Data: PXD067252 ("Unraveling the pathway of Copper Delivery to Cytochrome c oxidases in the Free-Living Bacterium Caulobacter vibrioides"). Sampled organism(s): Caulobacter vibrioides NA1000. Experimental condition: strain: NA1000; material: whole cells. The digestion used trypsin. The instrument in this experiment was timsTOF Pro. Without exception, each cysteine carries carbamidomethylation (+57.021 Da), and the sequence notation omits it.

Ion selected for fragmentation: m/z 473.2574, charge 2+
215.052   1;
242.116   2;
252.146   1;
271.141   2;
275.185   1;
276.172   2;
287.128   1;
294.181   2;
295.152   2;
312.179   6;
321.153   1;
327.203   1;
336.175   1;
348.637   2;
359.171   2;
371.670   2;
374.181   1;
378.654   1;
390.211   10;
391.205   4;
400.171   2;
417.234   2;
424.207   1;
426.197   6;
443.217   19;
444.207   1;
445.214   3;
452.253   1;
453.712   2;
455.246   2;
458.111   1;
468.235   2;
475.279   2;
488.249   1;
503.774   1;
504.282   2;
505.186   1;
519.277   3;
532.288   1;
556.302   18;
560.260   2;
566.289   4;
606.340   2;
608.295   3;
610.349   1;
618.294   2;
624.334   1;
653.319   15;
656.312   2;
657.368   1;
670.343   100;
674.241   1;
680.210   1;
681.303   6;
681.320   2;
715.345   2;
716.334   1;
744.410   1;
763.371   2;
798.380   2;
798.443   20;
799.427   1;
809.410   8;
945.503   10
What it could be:
1. FKNIMHR: 0.99
Chemical formula: C42H68N14O9S
Monoisotopic mass: 944.5014 Da
Mass error: -1.3 ppm
Matched intensity: 69%
Cleavages seen: 5 of 6
From protein: Probable transcriptional regulatory protein CCNA_03352 (CCNA_03352, B8H462)
Protein's organism: Caulobacter vibrioides
Observed mass: 944.500 Da
Order not fixed by the main ion series: H6-R7
Annotation:
670.343 y5
798.443 y6
443.217 y3
556.302 y4
653.319 y5-NH3
390.211 b3
945.503 precursor
312.179 y2
426.197 y3-NH3
391.205 y6-NH3(2+)
359.171 internal NIM
295.152 y2-NH3
276.172 b2